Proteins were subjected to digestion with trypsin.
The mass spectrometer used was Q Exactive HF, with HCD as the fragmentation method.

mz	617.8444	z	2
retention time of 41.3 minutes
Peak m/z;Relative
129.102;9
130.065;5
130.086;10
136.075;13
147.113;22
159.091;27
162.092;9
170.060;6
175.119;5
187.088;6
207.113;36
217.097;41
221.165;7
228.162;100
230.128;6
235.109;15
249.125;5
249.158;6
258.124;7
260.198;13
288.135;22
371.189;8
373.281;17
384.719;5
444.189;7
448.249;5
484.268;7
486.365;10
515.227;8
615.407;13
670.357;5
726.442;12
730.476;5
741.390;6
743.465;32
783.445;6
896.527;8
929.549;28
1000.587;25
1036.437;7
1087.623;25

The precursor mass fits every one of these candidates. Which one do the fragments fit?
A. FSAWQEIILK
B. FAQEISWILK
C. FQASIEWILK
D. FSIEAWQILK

Answer A: FSAWQEIILK.

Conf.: very strong
Fragment ions: 147.113 (y1) | 260.198 (y2) | 373.281 (y3) | 486.365 (y4) | 615.407 (y5) | 743.465 (y6) | 929.549 (y7) | 1000.587 (y8) | 1087.623 (y9) | 235.109 (b2) | 129.102 (y1-H2O) | 130.086 (y1-NH3) | 726.442 (y6-NH3) | 217.097 (b2-H2O) | 288.135 (b3-H2O) | 207.113 (a2) | 230.128 (internal AW-CO) | 258.124 (internal AW) | 444.189 (internal WQE) | 515.227 (internal AWQE) | 159.091 (Imm-W)